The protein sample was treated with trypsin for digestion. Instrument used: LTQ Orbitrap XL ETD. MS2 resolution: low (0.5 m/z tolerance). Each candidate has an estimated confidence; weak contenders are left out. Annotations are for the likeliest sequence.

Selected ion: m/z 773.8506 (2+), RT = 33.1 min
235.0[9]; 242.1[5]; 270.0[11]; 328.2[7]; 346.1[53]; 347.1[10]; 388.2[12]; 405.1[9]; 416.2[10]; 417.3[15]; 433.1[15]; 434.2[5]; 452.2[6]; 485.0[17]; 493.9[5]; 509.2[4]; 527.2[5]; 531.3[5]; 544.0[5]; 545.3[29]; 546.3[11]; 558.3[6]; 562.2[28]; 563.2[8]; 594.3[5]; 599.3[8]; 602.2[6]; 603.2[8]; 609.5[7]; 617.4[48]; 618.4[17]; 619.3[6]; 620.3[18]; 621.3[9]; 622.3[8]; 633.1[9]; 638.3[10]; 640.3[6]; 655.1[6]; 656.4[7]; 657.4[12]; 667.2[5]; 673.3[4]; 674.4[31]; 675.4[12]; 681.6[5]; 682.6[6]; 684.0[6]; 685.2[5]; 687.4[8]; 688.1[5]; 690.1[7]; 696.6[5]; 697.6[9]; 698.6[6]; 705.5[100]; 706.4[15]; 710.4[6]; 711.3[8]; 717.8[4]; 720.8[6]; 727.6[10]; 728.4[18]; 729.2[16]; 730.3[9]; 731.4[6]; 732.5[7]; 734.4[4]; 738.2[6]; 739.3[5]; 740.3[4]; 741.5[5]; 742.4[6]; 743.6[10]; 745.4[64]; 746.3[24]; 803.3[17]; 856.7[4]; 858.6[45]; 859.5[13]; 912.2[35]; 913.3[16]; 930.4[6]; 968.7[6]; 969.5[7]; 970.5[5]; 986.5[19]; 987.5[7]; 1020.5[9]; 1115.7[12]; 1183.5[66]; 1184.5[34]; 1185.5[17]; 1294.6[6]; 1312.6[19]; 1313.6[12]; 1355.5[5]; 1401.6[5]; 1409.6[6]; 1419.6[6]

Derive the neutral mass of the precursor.
Neutral mass: 1545.687 Da; formula: (m/z − 1.00728) × 2.

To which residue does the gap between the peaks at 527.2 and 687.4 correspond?
The gap amounts to 160.2; the matching residue is cysteine (C) with carbamidomethylation at residue mass 160.0.

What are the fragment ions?
235.0 = b2, 346.1 = b3-H2O, 417.3 = y3, 509.2 = b4-H2O, 527.2 = b4, 599.3 = y5-H2O, 617.4 = y5, 618.4 = y5 M+1, 687.4 = b5, 705.5 = y11++, 732.5 = y6, 912.2 = b7-H2O, 930.4 = b7, 1020.5 = y8, 1183.5 = y9, 1184.5 = y9 M+1, 1294.6 = y10-H2O, 1312.6 = y10, 1313.6 = y10 M+1, 1355.5 = b11-NH3, 1409.6 = y11

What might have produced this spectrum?
HPEYC(+57.02)QDSLLER
Conf.: very high

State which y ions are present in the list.
y3, y5, y6, y8, y9, y10 and y11.

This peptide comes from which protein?
Glutamate dehydrogenase (C4B63_57g131, O61083), residues 42 to 53; the same sequence is also encoded elsewhere (other genes: 10).

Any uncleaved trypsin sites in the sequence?
None were missed.

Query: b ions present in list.
b2, b4, b5 and b7.